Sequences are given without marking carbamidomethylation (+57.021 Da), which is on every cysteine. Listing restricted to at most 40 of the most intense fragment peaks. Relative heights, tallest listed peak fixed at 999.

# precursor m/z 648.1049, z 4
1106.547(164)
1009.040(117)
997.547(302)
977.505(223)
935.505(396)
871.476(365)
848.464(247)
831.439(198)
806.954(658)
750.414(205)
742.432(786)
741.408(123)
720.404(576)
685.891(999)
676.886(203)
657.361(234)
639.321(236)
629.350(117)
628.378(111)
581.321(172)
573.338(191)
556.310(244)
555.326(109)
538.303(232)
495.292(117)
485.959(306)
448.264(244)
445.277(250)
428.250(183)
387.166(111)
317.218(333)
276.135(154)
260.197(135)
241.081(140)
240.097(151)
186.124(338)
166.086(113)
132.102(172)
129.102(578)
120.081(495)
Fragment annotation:
132.102  y1 +L
260.197  y2 +K
317.218  y3 +G
445.277  y4 +Q
573.338  y5 +Q
720.404  y6 +F
848.464  y7 +Q
977.505  y8 +E
1106.547  y9 +E
657.361  b5
629.350  b11 2+
685.891  b12 2+ +L
742.432  b13 2+ +L
495.292  b13 3+
806.954  b14 2+ +E
538.303  b14 3+
871.476  b15 2+ +E
581.321  b15 3+
935.505  b16 2+ +Q
1009.040  b17 2+ +F
428.250  y4-NH3
556.310  y5-NH3
831.439  y7-NH3
676.886  b12-H2O 2+
186.124  internal GK
276.135  internal QF
120.081  immonium F
Shortlist:
  DERKKNAKISSLLEEQFQQGKL 99%
Modifications: none; Molecular formula: C112H189N33O37; Error: -0.7 ppm; Share of listed intensity explained: 75%; Bonds covered: 12 of 21; Protein match: Small ribosomal subunit protein eS8 (RPS8, P62241); Position in protein: 150-171; Observed mass: 2588.390 Da; Stretches of unproven order: D1-K5, N6-S11

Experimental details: The sample derives from Homo sapiens. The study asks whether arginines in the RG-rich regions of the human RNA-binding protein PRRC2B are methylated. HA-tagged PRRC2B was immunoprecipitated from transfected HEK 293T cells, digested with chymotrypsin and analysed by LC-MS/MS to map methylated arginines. Experimental condition: strain: HEK 293T; extract: chymotrypsin digest. Peptides were generated by digestion with chymotrypsin. Instrument: Q Exactive (fragmentation by HCD).